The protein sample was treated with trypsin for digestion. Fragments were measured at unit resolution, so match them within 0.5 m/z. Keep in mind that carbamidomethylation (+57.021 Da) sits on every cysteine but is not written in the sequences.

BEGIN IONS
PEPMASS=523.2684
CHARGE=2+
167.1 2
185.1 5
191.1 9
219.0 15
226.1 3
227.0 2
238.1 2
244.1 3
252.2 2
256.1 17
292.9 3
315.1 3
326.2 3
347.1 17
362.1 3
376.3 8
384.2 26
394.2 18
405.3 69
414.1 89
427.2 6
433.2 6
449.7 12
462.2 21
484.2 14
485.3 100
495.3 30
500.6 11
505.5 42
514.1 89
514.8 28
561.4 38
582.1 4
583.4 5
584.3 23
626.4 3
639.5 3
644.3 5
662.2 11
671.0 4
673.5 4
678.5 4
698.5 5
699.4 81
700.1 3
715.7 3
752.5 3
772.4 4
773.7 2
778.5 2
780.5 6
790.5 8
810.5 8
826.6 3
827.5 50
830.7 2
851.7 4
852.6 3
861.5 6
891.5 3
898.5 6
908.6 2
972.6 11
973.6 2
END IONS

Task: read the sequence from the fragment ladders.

A neutral mass of 1044.522 Da follows from the precursor at m/z 523.2684 with charge 2+.

The y-ion series, read from the C-terminus, with a start of 19.018 (water plus a proton):
y 185.1: +166.1 = an unread stretch
y 256.1: +71.0 = A
y 384.2: +128.1 = K/Q
y 485.3: +101.1 = T
y 584.3: +99.0 = V
y 699.4: +115.1 = D
y 827.5: +128.1 = K/Q
y 898.5: +71.0 = A
Interval from the last y ion to the full peptide (MH+): 147.0 = F

The b ladder begins at 1.007 (a proton) and is read from the N-terminus:
b2 219.0: +218.0 = possibly A + F, or A + M(+15.99), or M + S (order not shown)
b3 347.1: +128.1 = K/Q
b4 462.2: +115.1 = D
b5 561.4: +99.2 = V
b6 662.2: +100.8 = T
b7 790.5: +128.3 = K/Q
b8 861.5: +71.0 = A
What remains between the final b ion and the whole peptide (MH+, less water)? 166.0 = an unread stretch

These singly charged ions give only part of the sequence: FA(K/Q)DVT(K/Q)A(166.1 Da).

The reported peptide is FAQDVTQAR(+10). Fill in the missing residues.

R(+10) weighs 166.109, for the gap of 166.1.
Calculated mass 1044.523 Da; observed 1044.522 Da.

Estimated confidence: confident, 99%
Matched peaks: y4 (485.3); y7(2+) (414.1); p-H2O(2+) (514.1); y6 (699.4); y7-H2O(2+) (405.3); y7 (827.5); b5 (561.4); y3 (384.2); y5 (584.3); b4 (462.2); y2 (256.1); b3 (347.1); b2 (219.0); y8(2+) (449.7); b6 (662.2); a2 (191.1); y7-NH3 (810.5); b7 (790.5); y8 (898.5); b8 (861.5); b6-H2O (644.3); y1 (185.1); b7-H2O (772.4); y5(2+) (292.9); y1-H2O (167.1)